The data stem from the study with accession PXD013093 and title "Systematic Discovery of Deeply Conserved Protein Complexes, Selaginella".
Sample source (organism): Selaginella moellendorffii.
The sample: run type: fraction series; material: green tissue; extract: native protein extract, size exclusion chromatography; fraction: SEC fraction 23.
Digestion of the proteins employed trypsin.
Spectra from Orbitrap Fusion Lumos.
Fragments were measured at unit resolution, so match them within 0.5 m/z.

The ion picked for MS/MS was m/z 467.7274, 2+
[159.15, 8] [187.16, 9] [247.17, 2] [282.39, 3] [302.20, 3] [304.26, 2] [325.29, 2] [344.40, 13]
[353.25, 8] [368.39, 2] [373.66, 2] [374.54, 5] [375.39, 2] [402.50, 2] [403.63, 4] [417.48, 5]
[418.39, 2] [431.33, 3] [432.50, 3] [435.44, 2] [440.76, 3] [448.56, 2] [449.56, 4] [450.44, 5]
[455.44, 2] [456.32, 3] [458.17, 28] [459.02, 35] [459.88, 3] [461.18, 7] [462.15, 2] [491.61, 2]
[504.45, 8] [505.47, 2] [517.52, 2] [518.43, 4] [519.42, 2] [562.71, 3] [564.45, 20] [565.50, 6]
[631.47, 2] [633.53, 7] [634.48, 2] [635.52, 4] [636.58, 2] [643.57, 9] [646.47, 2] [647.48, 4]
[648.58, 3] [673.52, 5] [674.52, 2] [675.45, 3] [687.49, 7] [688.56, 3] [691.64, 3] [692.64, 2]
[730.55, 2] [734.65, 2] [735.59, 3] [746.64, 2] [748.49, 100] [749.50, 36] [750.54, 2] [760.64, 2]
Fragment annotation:
ion	m/z
y2	304.26
y3	417.48
y4	504.45
y5	633.53
y6	748.49
b2	187.16
b3	302.20
b4	431.33
b5	518.43
b6	631.47
y6-18	730.55
precursor-18(2+)	459.02
y3 M+1	418.39
y4 M+1	505.47
b5 M+1	519.42
y5 M+1	634.48
y6 M+1	749.50
First choice: SVDESLER [confident, 99%]
PTMs: none | Formula: C37H63N11O17 | Theoretical neutral mass: 933.4403 Da | Cleavages seen: 5 of 7 | Neutral mass: 933.440 Da